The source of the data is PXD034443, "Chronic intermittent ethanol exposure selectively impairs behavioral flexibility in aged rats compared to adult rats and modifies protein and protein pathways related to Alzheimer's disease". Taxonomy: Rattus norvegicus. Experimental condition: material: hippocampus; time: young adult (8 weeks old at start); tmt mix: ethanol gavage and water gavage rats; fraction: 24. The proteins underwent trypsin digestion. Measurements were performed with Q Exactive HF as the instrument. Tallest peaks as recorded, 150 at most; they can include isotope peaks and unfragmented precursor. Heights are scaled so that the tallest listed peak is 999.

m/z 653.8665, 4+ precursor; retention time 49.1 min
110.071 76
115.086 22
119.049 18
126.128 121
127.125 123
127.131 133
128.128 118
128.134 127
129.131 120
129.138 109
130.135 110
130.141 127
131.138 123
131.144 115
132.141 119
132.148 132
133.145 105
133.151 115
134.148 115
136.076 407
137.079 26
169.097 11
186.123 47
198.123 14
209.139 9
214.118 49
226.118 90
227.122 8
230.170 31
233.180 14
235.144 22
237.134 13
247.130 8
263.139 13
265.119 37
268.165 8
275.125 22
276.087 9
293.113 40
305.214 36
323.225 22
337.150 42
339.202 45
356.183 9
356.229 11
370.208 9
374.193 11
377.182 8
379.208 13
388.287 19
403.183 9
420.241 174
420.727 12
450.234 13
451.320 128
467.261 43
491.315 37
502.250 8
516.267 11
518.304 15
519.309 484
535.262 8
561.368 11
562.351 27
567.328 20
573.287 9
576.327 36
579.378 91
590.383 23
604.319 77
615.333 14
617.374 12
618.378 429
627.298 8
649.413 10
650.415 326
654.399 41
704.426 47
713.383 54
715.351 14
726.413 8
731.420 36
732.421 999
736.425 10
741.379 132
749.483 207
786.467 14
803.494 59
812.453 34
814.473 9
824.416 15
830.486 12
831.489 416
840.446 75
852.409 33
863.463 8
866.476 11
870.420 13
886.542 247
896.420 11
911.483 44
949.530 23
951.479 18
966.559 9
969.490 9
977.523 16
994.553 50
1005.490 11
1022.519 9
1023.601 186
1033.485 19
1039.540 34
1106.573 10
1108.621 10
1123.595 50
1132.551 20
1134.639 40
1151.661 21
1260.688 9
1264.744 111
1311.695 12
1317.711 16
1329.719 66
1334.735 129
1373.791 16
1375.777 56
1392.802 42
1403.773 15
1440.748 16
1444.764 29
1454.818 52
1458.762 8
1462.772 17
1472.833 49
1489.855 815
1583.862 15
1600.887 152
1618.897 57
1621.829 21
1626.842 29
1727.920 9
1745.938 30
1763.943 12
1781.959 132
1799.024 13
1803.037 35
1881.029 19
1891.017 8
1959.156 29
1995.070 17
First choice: [TMTpro]-DVVNVYEPQLQHHVAQK[TMTpro] (secure)
Formula: C105[13C]14H188N28[15N]4O33; Monoisotopic mass: 2611.4368 Da; Share of listed intensity explained: 85%; Backbone bonds with an ion: 16 of 16; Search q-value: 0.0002; Neutral mass: 2611.437 Da; Order taken from the database: none
Marked peaks: 110.07 -> immonium H | 126.13 -> tag reporter | 127.13 -> tag reporter | 127.13 -> tag reporter | 128.13 -> tag reporter | 128.13 -> tag reporter | 129.13 -> tag reporter | 129.14 -> tag reporter | 130.14 -> tag reporter | 130.14 -> tag reporter | 131.14 -> tag reporter | 131.14 -> tag reporter | 132.14 -> tag reporter | 132.15 -> tag reporter | 133.15 -> tag reporter | 133.15 -> tag reporter | 134.15 -> tag reporter | 136.08 -> immonium Y | 137.08 -> immonium Y iso1 | 186.12 -> int(VN-CO) | 198.12 -> int(PQ-CO) | 209.14 -> int(HV-CO) | 214.12 -> int(VN) | 226.12 -> int(PQ) | 227.12 -> int(PQ) iso1 | 235.14 -> int(VY-CO) | 237.13 -> int(HV) | 247.13 -> int(HH-CO) | 263.14 -> int(VY) | 265.12 -> int(YE-CO) | 275.13 -> int(HH) | 293.11 -> int(YE) | 305.21 -> cleaved tag | 339.20 -> int(PQL) | 370.21 -> int(QLQ) | 374.19 -> int(HHV) | 377.18 -> int(NVY) | 379.21 -> int(LQH) | 403.18 -> int(QHH) | 420.24 -> b1 | 451.32 -> y1 | 467.26 -> int(PQLQ) | 491.32 -> a2 | 502.25 -> int(QHHV) | 516.27 -> int(LQHH) | 519.31 -> b2 | 561.37 -> y2-H2O | 562.35 -> y2-NH3 | 579.38 -> y2 | 590.38 -> a3 | 604.32 -> int(PQLQH) | 618.38 -> b3 | 650.42 -> y3 | 704.43 -> a4 | 732.42 -> b4 | 741.38 -> int(PQLQHH) | 749.48 -> y4 | 803.49 -> a5 | 831.49 -> b5 | 886.54 -> y5 | 966.56 -> a6 | 977.52 -> b6-NH3 | 994.55 -> b6 | 1023.60 -> y6 | 1106.57 -> b7-NH3 | 1123.60 -> b7 | 1134.64 -> y7-NH3 | 1151.66 -> y7 | 1264.74 -> y8 | 1375.78 -> y9-NH3 | 1392.80 -> y9 | 1444.76 -> b10-NH3 | 1472.83 -> y10-NH3 | 1489.86 -> y10 | 1600.89 -> y11-H2O | 1618.90 -> y11 | 1763.94 -> y12-H2O | 1781.96 -> y12 | 1881.03 -> y13 | 1995.07 -> y14